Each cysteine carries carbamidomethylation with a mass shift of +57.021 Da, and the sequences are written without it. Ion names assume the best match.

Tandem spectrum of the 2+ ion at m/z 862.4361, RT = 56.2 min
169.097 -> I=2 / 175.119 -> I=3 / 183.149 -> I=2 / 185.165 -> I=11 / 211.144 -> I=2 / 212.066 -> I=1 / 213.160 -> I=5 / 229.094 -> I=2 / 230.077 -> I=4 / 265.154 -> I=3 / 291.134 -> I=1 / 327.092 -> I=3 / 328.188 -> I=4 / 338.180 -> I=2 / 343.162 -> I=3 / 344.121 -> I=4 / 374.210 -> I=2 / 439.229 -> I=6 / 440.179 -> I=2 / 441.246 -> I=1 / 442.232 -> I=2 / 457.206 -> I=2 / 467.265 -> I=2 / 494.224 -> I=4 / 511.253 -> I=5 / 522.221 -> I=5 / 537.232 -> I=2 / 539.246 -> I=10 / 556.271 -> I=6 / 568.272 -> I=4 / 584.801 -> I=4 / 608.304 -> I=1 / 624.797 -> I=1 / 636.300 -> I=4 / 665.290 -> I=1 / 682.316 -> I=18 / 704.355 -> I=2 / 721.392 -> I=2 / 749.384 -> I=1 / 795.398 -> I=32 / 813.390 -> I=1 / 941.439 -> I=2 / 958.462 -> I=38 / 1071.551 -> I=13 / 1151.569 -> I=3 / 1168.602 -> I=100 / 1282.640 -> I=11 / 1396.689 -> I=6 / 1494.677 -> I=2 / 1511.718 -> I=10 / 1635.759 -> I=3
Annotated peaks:
m/z 175.119: y1 +R
m/z 338.180: y2 +Y
m/z 439.229: y3 +T
m/z 568.272: y4 +E
m/z 682.316: y5 +N
m/z 795.398: y6 +L
m/z 958.462: y7 +Y
m/z 1071.551: y8 +L
m/z 1168.602: y9 +P
m/z 584.801: y9++
m/z 1282.640: y10 +N
m/z 1396.689: y11 +N
m/z 1511.718: y12 +D
m/z 213.160: b2 +VL
m/z 328.188: b3 +D
m/z 442.232: b4 +N
m/z 556.271: b5 +N
m/z 665.290: y5-NH3
m/z 941.439: y7-NH3
m/z 1151.569: y9-NH3
m/z 1494.677: y12-NH3
m/z 539.246: b5-NH3
m/z 636.300: b6-NH3
m/z 749.384: b7-NH3
m/z 185.165: a2
m/z 183.149: int. PL-CO
m/z 211.144: int. PL
m/z 229.094: int. NN
m/z 230.077: int. DN
m/z 343.162: int. LDN
m/z 344.121: int. DNN
m/z 374.210: int. PLY
m/z 457.206: int. LDNN
Candidates:
1. VLDNNPLYLNETYR	99%
Monoisotopic mass: 1722.8577 Da
Precursor mass error: -0.0 ppm
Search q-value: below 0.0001
Source protein: UBC core domain-containing protein (SMACR_04618, A0A8S9A4Y1)
Location: 42-55
Observed mass: 1722.858 Da

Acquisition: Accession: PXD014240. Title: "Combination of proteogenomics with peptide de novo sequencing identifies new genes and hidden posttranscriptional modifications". Sample source (organism): Sordaria macrospora. Conditions of this sample: strain: R19027 (wild type); genotype: wild type; genome: PRJNA391581; material: mycelium; time: 7 days; medium: BMM liquid medium; method: trypsin digestion, pH 8. The digest was prepared with trypsin.